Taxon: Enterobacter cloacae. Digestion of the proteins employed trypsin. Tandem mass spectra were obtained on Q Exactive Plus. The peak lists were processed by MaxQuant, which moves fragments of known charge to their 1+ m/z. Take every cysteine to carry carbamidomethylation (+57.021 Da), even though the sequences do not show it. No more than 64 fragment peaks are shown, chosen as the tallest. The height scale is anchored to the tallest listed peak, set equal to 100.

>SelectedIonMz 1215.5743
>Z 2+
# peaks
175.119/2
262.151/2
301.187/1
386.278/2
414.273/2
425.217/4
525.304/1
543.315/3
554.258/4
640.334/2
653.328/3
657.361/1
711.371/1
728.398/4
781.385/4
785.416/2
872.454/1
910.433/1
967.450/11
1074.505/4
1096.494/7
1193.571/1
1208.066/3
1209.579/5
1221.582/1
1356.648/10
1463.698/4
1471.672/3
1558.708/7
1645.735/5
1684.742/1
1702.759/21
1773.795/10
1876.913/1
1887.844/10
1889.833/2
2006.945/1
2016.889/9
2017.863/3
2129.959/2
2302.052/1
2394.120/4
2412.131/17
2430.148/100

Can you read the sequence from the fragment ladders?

With m/z 1215.5743 and charge 2+, the precursor has a neutral mass of 2429.134 Da.

Here is the y series, read from the C-terminus and starting from water plus a proton (19.018):
y1 175.119: +156.101 = R
y2 262.151: +87.032 = S
y3 425.217: +163.066 = Y
y4 554.258: +129.041 = E
y5 653.328: +99.070 = V
y6 781.385: +128.057 = Q
y7 910.433: +129.048 = E
y8 967.450: +57.017 = G
y9 1096.494: +129.044 = E
y10 1209.579: +113.085 = L/I
y11 1356.648: +147.069 = F
y12 1471.672: +115.024 = D
y13 1558.708: +87.036 = S
y14 1645.735: +87.027 = S
y15 1702.759: +57.024 = G
y16 1773.795: +71.036 = A
y17 1887.844: +114.049 = N
y18 2016.889: +129.045 = E
y19 2129.959: +113.070 = L/I
y21 2302.052: +172.093 = a mass that would fit A + T
Delta mass, final y ion to intact peptide (MH+): 128.09 = K

With a proton (1.007) as the starting point, the b ladder from the N-terminus reads:
b? 301.187: +300.180 = an unresolved gap
b? 414.273: +113.086 = L/I
b? 543.315: +129.042 = E
b? 657.361: +114.046 = N
b? 728.398: +71.037 = A
b? 785.416: +57.018 = G
b? 872.454: +87.038 = S
b? 1074.505: +202.051 = a mass that would fit D + S
b? 1221.582: +147.077 = F
b? 1463.698: +242.116 = a mass that would fit E + L/I, or N + Q

Together the steps give K[gap 172.093]LENAGSSDFLEGEQVEYSR, with each open stretch written as its mass. Leu and Ile weigh the same, so both are written L.

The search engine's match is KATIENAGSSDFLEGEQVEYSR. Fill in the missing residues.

AT weighs 172.085, for the gap of 172.093.
Whole peptide: calculated 2429.135 Da, measured 2429.134.

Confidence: 99%
Interpreted peaks: y1 at 175.12, y2 at 262.15, b3 at 301.19, a4 at 386.28, b4 at 414.27, y3 at 425.22, b5-H2O at 525.30, b5 at 543.32, y4 at 554.26, b6-NH3 at 640.33, y5 at 653.33, b6 at 657.36, b7-NH3 at 711.37, b7 at 728.40, y6 at 781.39, b8 at 785.42, b9 at 872.45, y7 at 910.43, y8 at 967.45, b11 at 1074.51, y9 at 1096.49, y10 at 1209.58, b12 at 1221.58, y11 at 1356.65, b14 at 1463.70, y12 at 1471.67, y13 at 1558.71, y14 at 1645.74, y15-H2O at 1684.74, y15 at 1702.76, y16 at 1773.80, b18 at 1876.91, y17 at 1887.84, y18 at 2016.89, y19 at 2129.96, y21 at 2302.05, p at 2430.15